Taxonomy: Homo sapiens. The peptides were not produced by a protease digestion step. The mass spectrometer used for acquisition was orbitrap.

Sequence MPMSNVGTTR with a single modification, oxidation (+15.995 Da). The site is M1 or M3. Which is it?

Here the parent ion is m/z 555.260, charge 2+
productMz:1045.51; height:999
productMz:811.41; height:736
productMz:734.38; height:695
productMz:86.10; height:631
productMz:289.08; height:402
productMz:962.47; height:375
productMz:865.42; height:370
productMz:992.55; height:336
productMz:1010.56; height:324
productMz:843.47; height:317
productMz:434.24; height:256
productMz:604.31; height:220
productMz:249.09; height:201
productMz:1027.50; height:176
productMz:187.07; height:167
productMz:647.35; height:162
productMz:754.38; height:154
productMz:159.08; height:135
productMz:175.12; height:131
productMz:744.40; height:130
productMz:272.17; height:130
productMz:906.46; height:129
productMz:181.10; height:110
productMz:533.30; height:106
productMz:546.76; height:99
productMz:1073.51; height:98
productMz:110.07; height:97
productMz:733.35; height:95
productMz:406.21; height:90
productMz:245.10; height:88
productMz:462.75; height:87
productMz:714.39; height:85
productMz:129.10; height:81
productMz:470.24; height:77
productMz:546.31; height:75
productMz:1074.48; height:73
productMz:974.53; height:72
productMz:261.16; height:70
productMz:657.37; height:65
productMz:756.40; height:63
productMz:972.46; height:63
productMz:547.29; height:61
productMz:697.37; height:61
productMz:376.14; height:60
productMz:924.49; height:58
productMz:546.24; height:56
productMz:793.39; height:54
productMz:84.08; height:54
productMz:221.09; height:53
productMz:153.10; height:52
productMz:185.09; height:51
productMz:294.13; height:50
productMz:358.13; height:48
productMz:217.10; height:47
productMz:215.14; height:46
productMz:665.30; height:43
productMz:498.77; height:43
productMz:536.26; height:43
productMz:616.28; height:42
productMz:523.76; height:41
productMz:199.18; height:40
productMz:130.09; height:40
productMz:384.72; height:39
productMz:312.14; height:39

Localized to M1: M(ox)PMSNVGTTR. b(2) at 245.10, y(8) at 865.42 and y(9) at 962.47 can be matched with the modification on M1, but not with it on M3.

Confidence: 99%
Assigned peaks: y(7) (734.38), y(9) (962.47), y(8) (865.42), y(4) (434.24), y(6) (647.35), y(1) (175.12), b(2)-CH4SO (181.10), y(5) (533.30), b(2) (245.10), b(3) (376.14), b(3)-H2O (358.13), a(2) (217.10), b(3)-CH4SO (312.14)